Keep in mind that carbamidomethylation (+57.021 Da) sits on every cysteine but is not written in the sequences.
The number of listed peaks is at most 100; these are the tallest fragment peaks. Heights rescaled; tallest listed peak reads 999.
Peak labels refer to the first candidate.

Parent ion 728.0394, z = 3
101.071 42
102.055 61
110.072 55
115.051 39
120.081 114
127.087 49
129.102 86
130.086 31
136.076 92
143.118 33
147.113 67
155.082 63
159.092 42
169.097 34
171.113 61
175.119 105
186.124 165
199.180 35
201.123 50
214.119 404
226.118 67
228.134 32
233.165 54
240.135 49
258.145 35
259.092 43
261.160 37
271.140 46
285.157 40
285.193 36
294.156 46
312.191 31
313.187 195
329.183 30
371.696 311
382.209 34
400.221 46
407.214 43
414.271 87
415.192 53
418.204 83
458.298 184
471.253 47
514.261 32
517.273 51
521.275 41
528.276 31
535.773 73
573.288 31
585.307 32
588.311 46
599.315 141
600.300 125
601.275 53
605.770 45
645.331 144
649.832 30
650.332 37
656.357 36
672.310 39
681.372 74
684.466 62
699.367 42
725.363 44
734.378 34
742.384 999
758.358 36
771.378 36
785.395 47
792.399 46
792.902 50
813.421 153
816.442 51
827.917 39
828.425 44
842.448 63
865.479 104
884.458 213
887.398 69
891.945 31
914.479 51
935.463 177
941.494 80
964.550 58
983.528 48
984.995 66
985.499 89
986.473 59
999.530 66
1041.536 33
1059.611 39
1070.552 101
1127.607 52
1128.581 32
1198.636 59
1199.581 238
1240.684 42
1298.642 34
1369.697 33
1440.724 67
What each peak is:
101.071,imm. Q
102.055,imm. E
115.051,b1+
127.087,int PG-CO
143.118,int VA-CO
155.082,int PG
159.092,imm. W
169.097,int AP
171.113,int VA
175.119,y1+
186.124,a2+
214.119,b2+
226.118,int APG
228.134,int GAV
240.135,int AAP
259.092,int EE
285.157,int GAVG
285.193,a3+
313.187,b3+
371.696,y8++
382.209,b4-H2O+
400.221,b4+
407.214,y9++
415.192,int REE
418.204,y4+
471.253,b8++
514.261,int REEV
517.273,y5+
528.276,b5+
535.773,b9++
588.311,y6+
599.315,b6+
600.300,b10++
601.275,int WREE
645.331,y7+
649.832,b11++
650.332,b11++ isotope
699.367,y14++
725.363,y8-NH3+
742.384,y8+
785.395,b7+
792.399,y15++
792.902,y15++ isotope
813.421,y9+
827.917,y16++
828.425,y16++ isotope
884.458,y10+
891.945,y17++
935.463,y18++
941.494,b8+
983.528,y11+
984.995,y19++
985.499,y19++ isotope
1199.581,b10+
1298.642,b11+
1369.697,b12+
1440.724,b13+
First choice: [Carbamyl]-AVVSQAWREEVAAPGAVGGER
Confidence: near certain
Other contenders: -
Chemical formula: C93H148N30O31; Error: +1.7 ppm; Protein: Protein FAM83H (FAM83H, Q6ZRV2); Position in protein: 763-783; Precursor neutral mass: 2181.096 Da; Stretches of unproven order: G18-E20

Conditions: Derived from Homo sapiens. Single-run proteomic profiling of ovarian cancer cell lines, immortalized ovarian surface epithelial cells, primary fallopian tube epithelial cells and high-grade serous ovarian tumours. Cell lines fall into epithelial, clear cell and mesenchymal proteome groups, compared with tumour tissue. Proteolytic enzyme: trypsin. Fragmented using HCD.